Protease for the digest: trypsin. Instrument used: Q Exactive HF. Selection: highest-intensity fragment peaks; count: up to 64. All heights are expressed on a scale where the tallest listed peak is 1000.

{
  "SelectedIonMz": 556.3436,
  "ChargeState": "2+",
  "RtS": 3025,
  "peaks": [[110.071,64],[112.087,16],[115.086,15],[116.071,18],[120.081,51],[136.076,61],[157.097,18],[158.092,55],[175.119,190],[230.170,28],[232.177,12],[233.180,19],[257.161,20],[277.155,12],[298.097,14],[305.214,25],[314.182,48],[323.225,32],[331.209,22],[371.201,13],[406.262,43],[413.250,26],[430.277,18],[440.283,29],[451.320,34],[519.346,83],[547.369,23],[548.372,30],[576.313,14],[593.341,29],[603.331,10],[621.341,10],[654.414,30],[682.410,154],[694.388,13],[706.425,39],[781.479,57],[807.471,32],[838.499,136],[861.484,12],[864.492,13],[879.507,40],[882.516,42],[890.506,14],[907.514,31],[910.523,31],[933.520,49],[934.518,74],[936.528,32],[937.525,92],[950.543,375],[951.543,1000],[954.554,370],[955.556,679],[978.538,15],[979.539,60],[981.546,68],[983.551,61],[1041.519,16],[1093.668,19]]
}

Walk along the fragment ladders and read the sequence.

The uncharged mass of the precursor at m/z 556.3436 (2+) is 1110.673 Da.

From a start of water plus a proton (19.018), the y ions read from the C-terminal end:
y1 175.119: +156.101 = R
y 331.209: +156.090 = a gap that may be R, or G + V (this step gives no order)
y 430.277: +99.068 = V
y 593.341: +163.064 = Y
y 706.425: +113.084 = L/I
Last y ion to whole peptide (MH+): 405.25 = T with the terminal +304.21

b series, N-terminal residue first, counted from a proton (1.007):
b1 406.262: +405.255 = T with the terminal +304.21
b2 519.346: +113.084 = L/I
b3 682.410: +163.064 = Y
b4 781.479: +99.069 = V
b5 838.499: +57.020 = G
From the last b ion to the whole peptide (MH+ - H2O): 255.17 = a gap that may be R + V (this step gives no order)

Between the cleavages of b 838.499 and y 175.119, by the precursor mass: 99.07 = V

With a calculated mass of 1110.672 Da, [TMTpro]-TLYVGVR is the matched peptide. Caveat: nothing in these steps tells L from I.

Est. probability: 99%
Marked peaks:
- 112.087: imm R-NH3
- 136.076: imm Y
- 158.092: y1-NH3
- 175.119: y1
- 257.161: y2-NH3
- 305.214: tag ion
- 314.182: y3-NH3
- 331.209: y3
- 406.262: b1
- 413.250: y4-NH3
- 430.277: y4
- 519.346: b2
- 576.313: y5-NH3
- 593.341: y5
- 654.414: a3
- 682.410: b3
- 706.425: y6
- 781.479: b4
- 838.499: b5